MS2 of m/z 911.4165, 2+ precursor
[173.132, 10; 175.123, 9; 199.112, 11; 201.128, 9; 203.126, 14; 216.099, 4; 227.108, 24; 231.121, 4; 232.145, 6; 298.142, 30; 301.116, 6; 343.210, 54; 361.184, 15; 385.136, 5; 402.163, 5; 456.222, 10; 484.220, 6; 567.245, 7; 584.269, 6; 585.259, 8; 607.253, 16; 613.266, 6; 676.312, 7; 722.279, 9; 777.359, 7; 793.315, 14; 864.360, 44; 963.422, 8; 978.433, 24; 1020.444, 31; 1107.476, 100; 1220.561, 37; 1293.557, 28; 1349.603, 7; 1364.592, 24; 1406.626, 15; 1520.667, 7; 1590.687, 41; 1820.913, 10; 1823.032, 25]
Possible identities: {"SLTNGEISGVAADMDEGR": 0.99}
Mods: none
Theoretical neutral mass: 1820.8211 Da
Explained intensity: 53%
Protein match: L-Lysine-8-amino-7-oxononanoate aminotransferase (bioK, A0ABY3ZE00)
Residues: 6-23
Taxon: Streptomyces rimosus
Measured neutral mass: 1820.818 Da
Order taken from the database: S1-T3, M14-D15, G17-R18
Peak annotations: 1107.48 is y(11), 864.36 is y(8), 1590.69 is b(16), 1220.56 is y(12), 1020.44 is y(10), 607.25 is y(5), 1406.63 is y(14), 361.18 is y(3), 793.32 is y(7), 722.28 is y(6), 963.42 is y(9), 585.26 is b(6)-NH3, 1349.60 is y(13), 1520.67 is y(15), 301.12 is internal NGE, 584.27 is b(6)-H2O, 402.16 is internal TNGE, 216.10 is internal TN

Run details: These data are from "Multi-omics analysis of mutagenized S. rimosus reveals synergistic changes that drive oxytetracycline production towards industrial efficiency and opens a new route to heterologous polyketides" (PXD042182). Source organism: Streptomyces rimosus subsp. rimosus. Sample conditions: material: cells. The protease here was trypsin. Note that the instrument was Q Exactive HF. Note that fragments of known charge are reported as if singly charged.